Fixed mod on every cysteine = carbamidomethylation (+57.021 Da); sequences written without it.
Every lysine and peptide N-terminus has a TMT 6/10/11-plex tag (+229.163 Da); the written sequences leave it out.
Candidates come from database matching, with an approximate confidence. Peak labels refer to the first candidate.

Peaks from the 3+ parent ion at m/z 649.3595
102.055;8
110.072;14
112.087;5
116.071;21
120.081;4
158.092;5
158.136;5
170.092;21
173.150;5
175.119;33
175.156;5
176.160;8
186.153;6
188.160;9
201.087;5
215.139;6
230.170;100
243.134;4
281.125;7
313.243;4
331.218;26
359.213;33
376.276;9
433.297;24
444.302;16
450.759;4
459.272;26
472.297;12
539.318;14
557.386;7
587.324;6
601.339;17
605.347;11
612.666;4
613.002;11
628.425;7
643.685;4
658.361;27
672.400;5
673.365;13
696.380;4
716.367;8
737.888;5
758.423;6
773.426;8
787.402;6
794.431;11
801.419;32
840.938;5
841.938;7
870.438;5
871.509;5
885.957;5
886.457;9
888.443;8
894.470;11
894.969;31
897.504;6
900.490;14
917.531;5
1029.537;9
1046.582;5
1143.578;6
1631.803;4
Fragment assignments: 102.06: imm(E), 112.09: imm(R-NH3), 158.09: y1-NH3, 175.12: y1, 230.17: cleaved tag, 331.22: a1, 359.21: b1, 444.30: a2, 450.76: y5-NH3++, 459.27: y5++, 472.30: b2, 601.34: b3, 643.69: precursor-NH3+++, 658.36: b4, 673.37: y9++, 737.89: y10++, 773.43: a5, 794.43: y11++, 801.42: b5, 900.49: b6, 917.53: y5, 1029.54: b7, 1046.58: y6, 1143.58: b8
Sequence: ELEGE(+14.02)VENE(+14.02)QKR [probable]
Precursor mass error: +2.3 ppm
Bonds covered: 9 of 11

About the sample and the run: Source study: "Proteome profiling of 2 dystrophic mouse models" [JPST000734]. The sample was obtained from Mus musculus. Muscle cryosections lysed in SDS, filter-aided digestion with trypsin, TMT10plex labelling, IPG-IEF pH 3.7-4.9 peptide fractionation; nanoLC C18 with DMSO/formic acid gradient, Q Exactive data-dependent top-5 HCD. The sample: strain: C57BL/6 background; material: tibialis anterior muscle; health: mixed: healthy and Duchenne muscular dystrophy models; multiplexed genotypes: wild type, mdx, mdx52 (3 mice each); fraction: IEF fraction 69. Cleavage enzyme: trypsin. Acquired on Q Exactive with HCD.